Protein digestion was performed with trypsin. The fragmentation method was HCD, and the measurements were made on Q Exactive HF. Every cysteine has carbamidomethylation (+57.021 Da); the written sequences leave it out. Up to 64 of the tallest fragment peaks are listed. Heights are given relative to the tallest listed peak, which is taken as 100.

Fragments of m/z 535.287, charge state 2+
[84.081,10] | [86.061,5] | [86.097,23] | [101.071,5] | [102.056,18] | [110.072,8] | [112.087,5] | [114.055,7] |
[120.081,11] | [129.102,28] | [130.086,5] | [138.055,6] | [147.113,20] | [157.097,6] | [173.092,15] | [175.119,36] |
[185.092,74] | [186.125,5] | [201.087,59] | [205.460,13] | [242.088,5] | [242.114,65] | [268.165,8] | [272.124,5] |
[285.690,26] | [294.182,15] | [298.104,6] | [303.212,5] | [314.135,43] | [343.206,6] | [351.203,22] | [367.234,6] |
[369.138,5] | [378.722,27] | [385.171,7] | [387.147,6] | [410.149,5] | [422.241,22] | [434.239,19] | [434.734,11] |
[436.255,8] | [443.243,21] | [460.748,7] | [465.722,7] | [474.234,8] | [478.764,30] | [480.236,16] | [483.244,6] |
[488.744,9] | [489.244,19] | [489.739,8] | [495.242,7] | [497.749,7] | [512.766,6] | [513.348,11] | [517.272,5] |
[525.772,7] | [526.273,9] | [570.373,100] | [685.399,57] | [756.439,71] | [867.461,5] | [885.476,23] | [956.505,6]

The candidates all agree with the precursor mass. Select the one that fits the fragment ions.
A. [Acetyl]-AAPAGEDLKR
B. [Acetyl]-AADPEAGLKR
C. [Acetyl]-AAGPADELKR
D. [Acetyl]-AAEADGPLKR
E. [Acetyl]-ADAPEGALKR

Candidate D: [Acetyl]-AAEADGPLKR.

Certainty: 99%
Peaks accounted for: imm(K-NH3) 84.081 | a1 86.061 | imm(L/I) 86.097 | imm(E) 102.056 | imm(R-NH3) 112.087 | b1 114.055 | a2 157.097 | AE-CO internal 173.092 | y1 175.119 | b2 185.092 | AE internal 201.087 | GPL internal 268.165 | AEA internal 272.124 | y5^2 285.690 | y2 303.212 | b3 314.135 | y6^2 343.206 | y7^2 378.722 | b4 385.171 | y8-H2O^2 434.239 | y8-NH3^2 434.734 | y8^2 443.243 | y9^2 478.764 | y4 513.348 | p-H2O^2 526.273 | y5 570.373 | y6 685.399 | y7 756.439 | y8-H2O 867.461 | y8 885.476 | y9 956.505